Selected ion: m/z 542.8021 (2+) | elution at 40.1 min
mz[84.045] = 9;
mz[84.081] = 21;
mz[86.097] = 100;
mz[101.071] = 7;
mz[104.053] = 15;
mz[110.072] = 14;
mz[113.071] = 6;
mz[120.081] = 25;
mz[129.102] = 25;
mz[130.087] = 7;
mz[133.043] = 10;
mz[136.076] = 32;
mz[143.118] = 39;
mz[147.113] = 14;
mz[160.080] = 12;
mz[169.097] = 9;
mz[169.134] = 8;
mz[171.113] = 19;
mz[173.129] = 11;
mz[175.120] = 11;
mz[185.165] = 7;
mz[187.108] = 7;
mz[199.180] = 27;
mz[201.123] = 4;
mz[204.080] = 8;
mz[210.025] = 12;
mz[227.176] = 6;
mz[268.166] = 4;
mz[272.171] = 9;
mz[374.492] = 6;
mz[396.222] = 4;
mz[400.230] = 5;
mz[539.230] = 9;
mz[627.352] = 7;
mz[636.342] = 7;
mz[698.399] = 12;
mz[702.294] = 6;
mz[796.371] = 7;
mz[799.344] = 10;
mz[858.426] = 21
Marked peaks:
m/z 175.120: y1
m/z 272.171: y2
m/z 400.230: y3
m/z 627.352: y5
m/z 698.399: y6
m/z 858.426: y7
m/z 227.176: b2
m/z 199.180: a2
m/z 84.045: imm(Q-NH3)
m/z 86.097: imm(L/I)
m/z 101.071: imm(Q)
m/z 133.043: imm(C(cam))
Sequence: LLC(cam)ANLQPR
Chance of being right: 99%
Error: +3.5 ppm
Matched intensity: 39%
Bonds covered: 6 of 8
Precursor neutral mass: 1083.590 Da

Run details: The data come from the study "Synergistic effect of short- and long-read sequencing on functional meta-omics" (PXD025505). Sample details: organism: human gut metagenome; material: feces; clinical group: healthy; extract: protein fraction from sequential DNA/RNA/protein extraction, in-gel tryptic digest. Enzyme: trypsin. MS instrument: Q Exactive HF.